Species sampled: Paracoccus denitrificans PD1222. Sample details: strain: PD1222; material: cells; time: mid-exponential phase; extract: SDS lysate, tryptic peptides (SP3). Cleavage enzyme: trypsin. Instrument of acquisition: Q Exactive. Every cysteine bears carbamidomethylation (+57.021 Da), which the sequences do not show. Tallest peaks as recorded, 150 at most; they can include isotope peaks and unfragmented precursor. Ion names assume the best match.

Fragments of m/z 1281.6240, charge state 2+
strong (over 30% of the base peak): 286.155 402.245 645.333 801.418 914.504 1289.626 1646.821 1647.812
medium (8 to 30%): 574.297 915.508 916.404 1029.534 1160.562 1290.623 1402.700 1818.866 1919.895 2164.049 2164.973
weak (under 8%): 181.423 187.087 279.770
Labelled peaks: 286.155 is b2, 402.245 is y4, 574.297 is y6, 645.333 is y7, 801.418 is y9, 914.504 is y10, 915.508 is y10 iso1, 916.404 is b8, 1029.534 is y11, 1160.562 is y12, 1289.626 is y13, 1290.623 is y13 iso1, 1402.700 is y14, 1646.821 is y16, 1647.812 is y16 iso1, 1818.866 is y18, 1919.895 is y19
Sequence: VWLDETGDPFIEMDIGVAGDGIGR
Confidence: 90%
Could also be: none found
Chemical formula: C113H172N28O38S; Matched intensity: 94%; Cleavages seen: 13 of 23; Protein: YbjN domain-containing protein (Pden_2737, A1B5M7); Position in protein: 104-127; Species: Paracoccus denitrificans; Precursor neutral mass: 2561.233 Da